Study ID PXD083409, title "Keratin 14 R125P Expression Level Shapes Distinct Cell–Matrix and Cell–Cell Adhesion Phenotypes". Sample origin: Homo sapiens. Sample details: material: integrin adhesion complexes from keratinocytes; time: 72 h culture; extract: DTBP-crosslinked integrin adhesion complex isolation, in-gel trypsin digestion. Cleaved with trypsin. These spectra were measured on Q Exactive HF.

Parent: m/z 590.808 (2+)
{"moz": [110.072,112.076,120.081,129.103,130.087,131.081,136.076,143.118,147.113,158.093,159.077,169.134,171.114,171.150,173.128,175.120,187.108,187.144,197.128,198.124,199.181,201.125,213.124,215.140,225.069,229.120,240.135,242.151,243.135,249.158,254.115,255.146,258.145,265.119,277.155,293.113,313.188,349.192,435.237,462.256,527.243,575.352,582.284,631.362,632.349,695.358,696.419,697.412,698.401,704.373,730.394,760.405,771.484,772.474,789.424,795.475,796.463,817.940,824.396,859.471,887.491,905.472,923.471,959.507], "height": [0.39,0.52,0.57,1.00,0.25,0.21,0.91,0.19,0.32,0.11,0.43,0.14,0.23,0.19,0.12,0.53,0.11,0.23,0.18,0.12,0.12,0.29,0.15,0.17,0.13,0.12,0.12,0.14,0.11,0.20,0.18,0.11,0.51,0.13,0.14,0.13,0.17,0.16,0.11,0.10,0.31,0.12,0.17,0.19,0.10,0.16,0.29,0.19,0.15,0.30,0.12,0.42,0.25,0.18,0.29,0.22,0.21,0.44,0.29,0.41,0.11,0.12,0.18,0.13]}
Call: SAVVEM[Oxidation]LIM[Oxidation]R (prob. 0.99)
PTMs: oxidation on M6 and oxidation on M9
Chemical formula: C49H89N13O16S2
Bond coverage: 7 of 9
Protein match: Scaffold protein ILK (ILK, Q13418)
Protein positions: 47-56
Order not fixed by the main ion series: S1-A2, M6-L7
Interpreted peaks:
m/z 131.08: a(2)
m/z 158.09: y(1)-NH3
m/z 159.08: b(2)
m/z 175.12: y(1)
m/z 240.14: b(3)-H2O
m/z 258.15: b(3)
m/z 435.24: y(3)
m/z 631.36: y(5)-CH4SO
m/z 695.36: y(5)
m/z 760.41: y(6)-CH4SO
m/z 824.40: y(6)
m/z 859.47: b(8)
m/z 905.47: y(7)-H2O
m/z 923.47: y(7)